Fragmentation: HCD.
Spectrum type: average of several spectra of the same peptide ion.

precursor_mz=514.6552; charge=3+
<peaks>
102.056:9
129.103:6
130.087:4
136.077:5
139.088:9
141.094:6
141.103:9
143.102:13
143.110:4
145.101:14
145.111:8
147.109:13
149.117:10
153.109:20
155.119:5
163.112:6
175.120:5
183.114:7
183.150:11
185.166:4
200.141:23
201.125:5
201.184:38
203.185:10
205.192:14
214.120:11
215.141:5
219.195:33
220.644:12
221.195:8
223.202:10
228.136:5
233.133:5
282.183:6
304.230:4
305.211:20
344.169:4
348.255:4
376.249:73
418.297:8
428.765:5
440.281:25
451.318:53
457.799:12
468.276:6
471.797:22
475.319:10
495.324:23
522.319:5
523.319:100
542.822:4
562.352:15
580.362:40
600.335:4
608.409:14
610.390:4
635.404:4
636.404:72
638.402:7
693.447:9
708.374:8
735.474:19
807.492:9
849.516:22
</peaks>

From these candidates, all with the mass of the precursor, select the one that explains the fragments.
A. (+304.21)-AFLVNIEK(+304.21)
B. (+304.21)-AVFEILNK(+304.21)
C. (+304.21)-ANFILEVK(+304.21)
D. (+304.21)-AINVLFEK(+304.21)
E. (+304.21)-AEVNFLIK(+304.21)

It is A, (+304.21)-AFLVNIEK(+304.21). Series b and y, matched ions: 9 for A, 3 for B, 2 for C, 3 for D and 2 for E.

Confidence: 99%
What each peak is: 523.319 (b2), 376.249 (b1), 636.404 (b3), 451.318 (y1), 580.362 (y2), 440.281 (internal-LVNI), 200.141 (internal-NI-CO), 495.324 (a2), 849.516 (b5), 305.211 (intact tag), 735.474 (b4), 562.352 (y2-H2O), 608.409 (a3), 214.120 (internal-VN), 102.056 (immonium E), 693.447 (y3), 807.492 (y4), 228.136 (internal-NI), 348.255 (a1)